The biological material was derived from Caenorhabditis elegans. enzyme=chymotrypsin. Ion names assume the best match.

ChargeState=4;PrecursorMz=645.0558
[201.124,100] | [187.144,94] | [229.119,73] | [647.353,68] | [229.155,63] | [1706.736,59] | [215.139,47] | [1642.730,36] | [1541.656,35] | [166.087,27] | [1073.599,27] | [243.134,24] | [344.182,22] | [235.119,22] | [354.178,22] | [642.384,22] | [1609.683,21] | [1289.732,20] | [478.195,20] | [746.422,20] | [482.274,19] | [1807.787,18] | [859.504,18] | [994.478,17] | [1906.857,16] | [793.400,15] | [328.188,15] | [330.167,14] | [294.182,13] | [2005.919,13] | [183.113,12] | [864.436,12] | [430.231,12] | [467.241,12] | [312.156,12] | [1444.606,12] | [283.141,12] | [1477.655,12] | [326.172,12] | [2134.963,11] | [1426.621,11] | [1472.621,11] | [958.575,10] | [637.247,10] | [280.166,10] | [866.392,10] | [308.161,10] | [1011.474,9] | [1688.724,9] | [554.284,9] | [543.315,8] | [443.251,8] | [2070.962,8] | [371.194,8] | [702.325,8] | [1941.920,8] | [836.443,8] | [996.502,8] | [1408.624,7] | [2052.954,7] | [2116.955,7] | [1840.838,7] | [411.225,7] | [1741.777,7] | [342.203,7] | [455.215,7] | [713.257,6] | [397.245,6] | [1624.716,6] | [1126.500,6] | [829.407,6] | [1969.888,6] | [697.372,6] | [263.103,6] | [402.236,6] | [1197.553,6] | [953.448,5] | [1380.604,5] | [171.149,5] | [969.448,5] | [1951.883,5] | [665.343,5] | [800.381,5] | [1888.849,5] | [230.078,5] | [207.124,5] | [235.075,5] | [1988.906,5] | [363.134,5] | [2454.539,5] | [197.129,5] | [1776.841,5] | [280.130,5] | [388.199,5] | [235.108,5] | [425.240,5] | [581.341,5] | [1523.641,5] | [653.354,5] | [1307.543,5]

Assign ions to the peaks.
166.09 y1 +F
866.39 y7
994.48 y8 +K
1472.62 y12
1609.68 y13 +H
1706.74 y14 +P
1807.79 y15 +T
1906.86 y16 +V
2005.92 y17 +V
2134.96 y18 +E
229.12 b2 +VE
330.17 b3 +T
443.25 b4 +L
263.10 y2-H2O
1408.62 y12-CH4SO
1642.73 y14-CH4SO
1688.72 y14-H2O
1888.85 y16-H2O
1941.92 y17-CH4SO
1988.91 y17-NH3
2070.96 y18-CH4SO
2116.96 y18-H2O
312.16 b3-H2O
425.24 b4-H2O
554.28 b5-H2O
653.35 b6-H2O
1197.55 b21-H2O 2+
201.12 a2
326.17 internal ETL-H2O
328.19 internal EVV
342.20 internal LEV
344.18 internal ETL
397.25 internal VVTP
713.26 internal PHSEM[Oxidation]D

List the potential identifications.
VETLEVVTPHSEM[Oxidation]DKKVENDDF 0.99

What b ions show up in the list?
b2, b3 and b4.